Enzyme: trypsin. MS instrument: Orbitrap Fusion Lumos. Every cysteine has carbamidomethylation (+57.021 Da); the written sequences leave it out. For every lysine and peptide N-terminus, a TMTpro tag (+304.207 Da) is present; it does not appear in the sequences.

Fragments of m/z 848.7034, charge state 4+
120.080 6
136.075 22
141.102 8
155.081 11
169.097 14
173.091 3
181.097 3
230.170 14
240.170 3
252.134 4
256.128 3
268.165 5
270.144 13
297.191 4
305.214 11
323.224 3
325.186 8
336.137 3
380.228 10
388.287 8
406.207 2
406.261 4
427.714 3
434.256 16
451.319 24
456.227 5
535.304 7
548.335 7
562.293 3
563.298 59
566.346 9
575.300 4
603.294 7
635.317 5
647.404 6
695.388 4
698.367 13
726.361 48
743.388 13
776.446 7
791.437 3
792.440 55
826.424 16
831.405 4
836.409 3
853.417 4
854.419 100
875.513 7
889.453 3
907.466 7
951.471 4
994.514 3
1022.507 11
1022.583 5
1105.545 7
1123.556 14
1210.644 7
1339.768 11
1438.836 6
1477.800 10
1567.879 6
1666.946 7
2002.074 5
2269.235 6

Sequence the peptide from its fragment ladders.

With a charge of 4+, the precursor at m/z 848.7034 amounts to 3390.784 Da as a neutral molecule.

The y ions, taken from the C-terminus, build up from water plus a proton (19.018):
y1 451.319: +432.301 = K(+304.21)
y2 566.346: +115.027 = D
y3 695.388: +129.042 = E
y4 792.440: +97.052 = P
y5 907.466: +115.026 = D
y6 1339.768: +432.302 = K(+304.21)
y7 1438.836: +99.068 = V
y8 1567.879: +129.043 = E
y9 1666.946: +99.067 = V
y ion 2002.074: +335.128 = a gap, not read here
y ion 2269.235: +267.161 = a gap, not read here
Last y ion to whole peptide (MH+): 1122.56 = a gap, not read here

b ions in order from the N-terminus, measured from a proton (1.007):
b1 434.256: +433.249 = E with the terminal +304.21
b2 563.298: +129.042 = E
b3 726.361: +163.063 = Y
b4 854.419: +128.058 = Q
b5 951.471: +97.052 = P
b6 1022.507: +71.036 = A
b7 1123.556: +101.049 = T

From these steps alone: EEYQPAT(267.161 Da)(335.128 Da)VEVKDPEDK.

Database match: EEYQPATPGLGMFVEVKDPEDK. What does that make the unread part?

Gap 267.161 -> PGL (267.158)
Gap 335.128 -> GMF (335.130)
The whole peptide comes to 3390.784 Da, against 3390.784 measured.

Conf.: high
Fragment assignments: 120.080 is immonium F, 136.075 is immonium Y, 141.102 is int. PA-28, 155.081 is int. PG, 169.097 is int. PA, 173.091 is int. AT, 252.134 is int. PAT-18, 256.128 is int. TPG, 268.165 is int. PGL, 270.144 is int. PAT, 305.214 is intact tag, 325.186 is int. PGLG, 336.137 is int. GMF, 406.261 is a1, 434.256 is b1, 451.319 is y1, 456.227 is int. PGLGM, 535.304 is a2, 548.335 is y2-18, 563.298 is b2, 566.346 is y2, 603.294 is int. PGLGMF, 647.404 is int. VKD, 695.388 is y3, 698.367 is a3, 726.361 is b3, 776.446 is int. EVKD, 792.440 is y4, 826.424 is a4, 836.409 is b4-18, 854.419 is b4, 889.453 is y5-18, 907.466 is y5, 951.471 is b5, 994.514 is a6, 1022.507 is b6, 1105.545 is b7-18, 1123.556 is b7, 1339.768 is y6, 1438.836 is y7, 1567.879 is y8, 1666.946 is y9, 2002.074 is y12, 2269.235 is y15